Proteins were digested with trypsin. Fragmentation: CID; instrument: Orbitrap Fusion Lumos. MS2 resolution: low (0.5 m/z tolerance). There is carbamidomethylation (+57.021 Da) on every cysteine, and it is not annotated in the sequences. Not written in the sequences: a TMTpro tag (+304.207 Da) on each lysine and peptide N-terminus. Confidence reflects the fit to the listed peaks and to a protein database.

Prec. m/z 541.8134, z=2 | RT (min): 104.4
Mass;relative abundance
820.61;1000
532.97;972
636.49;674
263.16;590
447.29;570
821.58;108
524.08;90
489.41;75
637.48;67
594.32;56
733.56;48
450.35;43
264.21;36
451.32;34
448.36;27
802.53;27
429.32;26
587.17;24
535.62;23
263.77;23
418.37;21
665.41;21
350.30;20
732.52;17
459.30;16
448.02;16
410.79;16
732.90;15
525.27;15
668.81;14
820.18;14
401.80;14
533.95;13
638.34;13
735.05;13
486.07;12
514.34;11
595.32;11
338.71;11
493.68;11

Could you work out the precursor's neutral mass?
1081.612 Da; that is (m/z − 1.00728) times 2.

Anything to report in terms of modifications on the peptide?
None.

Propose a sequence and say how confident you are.
- LAFPSPF | very strong, 99%

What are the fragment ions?
263.16 → y2
418.37 → b1
429.32 → y4-H2O
447.29 → y4
489.41 → b2
532.97 → prec-H2O(2+)
594.32 → y5
595.32 → y5 13C
636.49 → b3
637.48 → b3 13C
665.41 → y6
733.56 → b4
802.53 → b5-H2O
820.61 → b5
821.58 → b5 13C

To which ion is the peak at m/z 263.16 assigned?
Ion y2 is the peak at m/z 263.16: the last 2 residues (PF), charge 1+.